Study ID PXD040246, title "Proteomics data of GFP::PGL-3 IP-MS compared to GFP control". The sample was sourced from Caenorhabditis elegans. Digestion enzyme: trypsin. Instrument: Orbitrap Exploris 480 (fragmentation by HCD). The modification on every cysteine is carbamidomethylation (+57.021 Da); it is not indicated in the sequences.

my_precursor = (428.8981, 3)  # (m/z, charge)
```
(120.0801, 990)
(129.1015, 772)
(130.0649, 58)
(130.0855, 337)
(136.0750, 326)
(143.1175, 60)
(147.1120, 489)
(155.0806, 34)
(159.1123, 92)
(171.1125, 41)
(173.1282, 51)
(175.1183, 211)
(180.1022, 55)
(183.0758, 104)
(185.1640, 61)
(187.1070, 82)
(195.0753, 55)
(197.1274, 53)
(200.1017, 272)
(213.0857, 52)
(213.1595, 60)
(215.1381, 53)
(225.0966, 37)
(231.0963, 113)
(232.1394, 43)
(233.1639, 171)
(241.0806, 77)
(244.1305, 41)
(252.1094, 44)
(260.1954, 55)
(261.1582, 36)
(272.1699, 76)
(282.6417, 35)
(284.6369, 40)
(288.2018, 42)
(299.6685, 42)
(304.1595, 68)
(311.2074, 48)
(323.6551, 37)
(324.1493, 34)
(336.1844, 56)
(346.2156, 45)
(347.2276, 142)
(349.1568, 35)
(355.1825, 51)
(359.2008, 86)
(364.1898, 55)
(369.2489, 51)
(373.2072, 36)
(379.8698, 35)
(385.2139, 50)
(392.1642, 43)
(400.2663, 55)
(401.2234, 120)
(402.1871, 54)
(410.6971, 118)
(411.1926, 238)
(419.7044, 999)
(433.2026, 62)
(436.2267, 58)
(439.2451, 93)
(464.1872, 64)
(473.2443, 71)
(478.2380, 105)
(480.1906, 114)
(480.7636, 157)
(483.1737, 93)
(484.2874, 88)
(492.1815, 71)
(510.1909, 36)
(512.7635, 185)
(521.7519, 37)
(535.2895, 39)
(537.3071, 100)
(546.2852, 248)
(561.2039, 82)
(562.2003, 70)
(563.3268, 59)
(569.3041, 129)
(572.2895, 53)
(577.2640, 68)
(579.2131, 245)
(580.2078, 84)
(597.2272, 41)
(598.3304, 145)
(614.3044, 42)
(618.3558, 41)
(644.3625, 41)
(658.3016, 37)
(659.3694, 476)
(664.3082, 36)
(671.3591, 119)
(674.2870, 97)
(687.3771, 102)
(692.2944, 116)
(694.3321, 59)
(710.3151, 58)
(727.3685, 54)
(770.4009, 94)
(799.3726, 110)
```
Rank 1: FLM[+15.9949]ADKYKPR
Est. probability: 0.99
Molecular formula: C59H93N15O15S; Theoretical neutral mass: 1283.6696 Da; Mass error: +2.2 ppm; Explained intensity: 23%; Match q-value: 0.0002; From protein: Fatty acid synthase (fasn-1, P91871); Observed mass: 1283.672 Da
Ion assignments: y1 (175.1183), y2 (272.1699), y3 (400.2663), y4 (563.3268), y5++ (346.2156), y7++ (439.2451), y8++ (512.7635), y9++ (569.3041), y9+++ (379.8698), b2 (261.1582), y8-CH4SO++ (480.7636), y9-CH4SO++ (537.3071), a2 (233.1639), immonium F (120.0801), immonium Y (136.0750)